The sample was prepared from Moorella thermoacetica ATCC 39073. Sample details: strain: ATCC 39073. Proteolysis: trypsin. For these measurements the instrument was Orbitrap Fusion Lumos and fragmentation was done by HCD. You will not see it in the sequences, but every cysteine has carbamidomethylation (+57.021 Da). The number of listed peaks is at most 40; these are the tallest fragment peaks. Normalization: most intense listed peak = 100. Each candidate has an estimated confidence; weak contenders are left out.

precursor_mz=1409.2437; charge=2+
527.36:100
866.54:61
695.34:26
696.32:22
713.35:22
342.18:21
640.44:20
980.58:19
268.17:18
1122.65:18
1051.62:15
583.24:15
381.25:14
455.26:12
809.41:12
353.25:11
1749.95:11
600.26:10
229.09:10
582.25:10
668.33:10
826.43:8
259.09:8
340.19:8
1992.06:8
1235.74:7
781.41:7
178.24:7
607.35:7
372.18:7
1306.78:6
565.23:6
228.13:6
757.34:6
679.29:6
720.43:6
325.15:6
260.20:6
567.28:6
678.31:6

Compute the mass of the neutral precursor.
First m/z − 1.00728, then × 2: 2816.473 Da.

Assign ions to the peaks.
- 527.36: y5+
- 866.54: y8+
- 695.34: b6-H2O+
- 696.32: b6-NH3+
- 713.35: b6+
- 342.18: internal-INN
- 640.44: y6+
- 980.58: y9+
- 268.17: internal-LPG
- 1122.65: y11+
- 1051.62: y10+
- 583.24: b5-NH3+
- 381.25: internal-LPGL
- 455.26: internal-INNL
- 809.41: b7-NH3+
- 1749.95: y17+
- 600.26: b5+
- 229.09: internal-NN
- 582.25: b5-H2O+
- 826.43: b7+
- 259.09: b2+
- 340.19: internal-PEL
- 1992.06: y19+
- 1235.74: y12+
- 607.35: internal-PELPGL
- 372.18: b3+
- 1306.78: y13+
- 228.13: internal-IN
- 260.20: y2+

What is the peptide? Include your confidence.
EEINNLILEGQEEALAANPELPGLIK, near certain